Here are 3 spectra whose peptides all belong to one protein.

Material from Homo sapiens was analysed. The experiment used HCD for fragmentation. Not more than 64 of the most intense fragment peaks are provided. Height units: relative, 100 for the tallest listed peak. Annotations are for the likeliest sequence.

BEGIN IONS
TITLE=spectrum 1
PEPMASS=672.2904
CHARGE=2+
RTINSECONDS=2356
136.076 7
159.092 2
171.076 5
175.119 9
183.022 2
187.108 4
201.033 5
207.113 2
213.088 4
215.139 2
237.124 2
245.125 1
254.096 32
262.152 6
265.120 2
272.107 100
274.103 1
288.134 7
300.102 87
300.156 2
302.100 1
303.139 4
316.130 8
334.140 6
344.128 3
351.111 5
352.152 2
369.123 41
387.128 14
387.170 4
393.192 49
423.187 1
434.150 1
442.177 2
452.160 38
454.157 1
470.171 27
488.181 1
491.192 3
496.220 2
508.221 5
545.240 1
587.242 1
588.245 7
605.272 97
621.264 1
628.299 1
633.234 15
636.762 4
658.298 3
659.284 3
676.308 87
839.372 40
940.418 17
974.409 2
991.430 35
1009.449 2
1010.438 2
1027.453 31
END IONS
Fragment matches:
y1+	175.119
y2+	262.152
y3+	393.192
y4+	508.221
y5+	605.272
y6+	676.308
y7+	839.372
y8+	940.418
y9+	1027.453
y2-NH3+	245.125
y4-NH3+	491.192
y5-NH3+	588.245
y6-H2O+	658.298
y6-NH3+	659.284
y9-H2O+	1009.449
internal-VS	187.108
internal-PD	213.088
internal-TY-CO	237.124
internal-TY	265.120
internal-STY-H2O	334.140
internal-PDM	344.128
internal-STY	352.152
internal-STYA	423.187
imm Y	136.076
Peptide: C[+57.0215]GVSTYAPDMSR
How sure: 99%

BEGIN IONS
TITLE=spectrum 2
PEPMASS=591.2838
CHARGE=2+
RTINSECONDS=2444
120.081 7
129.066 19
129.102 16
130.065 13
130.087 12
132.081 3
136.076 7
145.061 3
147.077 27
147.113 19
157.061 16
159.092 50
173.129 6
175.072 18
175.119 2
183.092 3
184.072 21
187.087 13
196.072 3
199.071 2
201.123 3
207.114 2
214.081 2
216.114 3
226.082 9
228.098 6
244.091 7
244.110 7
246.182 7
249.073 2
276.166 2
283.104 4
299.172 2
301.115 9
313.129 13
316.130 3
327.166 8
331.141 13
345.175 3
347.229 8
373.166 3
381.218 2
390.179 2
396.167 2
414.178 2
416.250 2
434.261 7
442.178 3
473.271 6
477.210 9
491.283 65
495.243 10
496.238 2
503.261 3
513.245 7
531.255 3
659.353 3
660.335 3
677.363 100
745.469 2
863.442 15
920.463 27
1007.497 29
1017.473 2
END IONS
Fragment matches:
y1+	147.113
y2+	246.182
y3+	347.229
y4+	434.261
y5+	491.283
y6+	677.363
y7+	863.442
y8+	920.463
y9+	1007.497
b2+	175.072
y1-H2O+	129.102
y1-NH3+	130.087
y4-H2O+	416.250
y5-H2O+	473.271
y6-H2O+	659.353
y6-NH3+	660.335
y9-H2O++	495.243
b2-H2O+	157.061
b3-H2O+	244.091
b4-H2O+	301.115
a2+	147.077
internal-SG	145.061
internal-TV-CO	173.129
internal-TV	201.123
internal-GW-CO	216.114
internal-GW	244.110
internal-SGW-H2O	313.129
internal-SGW	331.141
internal-GSTV	345.175
internal-WW	373.166
imm W	159.092
Peptide: SSSGWWGSTVK
How sure: 99%

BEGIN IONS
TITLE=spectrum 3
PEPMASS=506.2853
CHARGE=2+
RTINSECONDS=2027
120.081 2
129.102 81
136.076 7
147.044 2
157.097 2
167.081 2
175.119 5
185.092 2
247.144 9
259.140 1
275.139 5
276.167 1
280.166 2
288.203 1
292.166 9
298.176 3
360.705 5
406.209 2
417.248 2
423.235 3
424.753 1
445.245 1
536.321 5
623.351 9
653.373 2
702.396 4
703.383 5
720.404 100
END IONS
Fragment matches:
y1+	175.119
y2+	276.167
y3+	423.235
y4+	536.321
y5+	623.351
y6+	720.404
y6++	360.705
y7++	424.753
b2+	292.166
y2-NH3+	259.140
y3-NH3+	406.209
y6-H2O+	702.396
y6-NH3+	703.383
b2-NH3+	275.139
internal-PS-CO	157.097
internal-PS-H2O	167.081
internal-PS	185.092
internal-PSI-H2O	280.166
internal-PSI	298.176
internal-PSIF	445.245
imm F	120.081
imm Y	136.076
Peptide: YKPSIFTR
How sure: 99%

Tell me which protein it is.
Chymotrypsin-like elastase family member 2B (CELA2B, P08218).

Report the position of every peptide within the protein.
CGVSTYAPDMSR (17-28), SSSGWWGSTVK (187-197), YKPSIFTR (247-254).

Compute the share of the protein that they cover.
Covered residues: 31/269 (12%).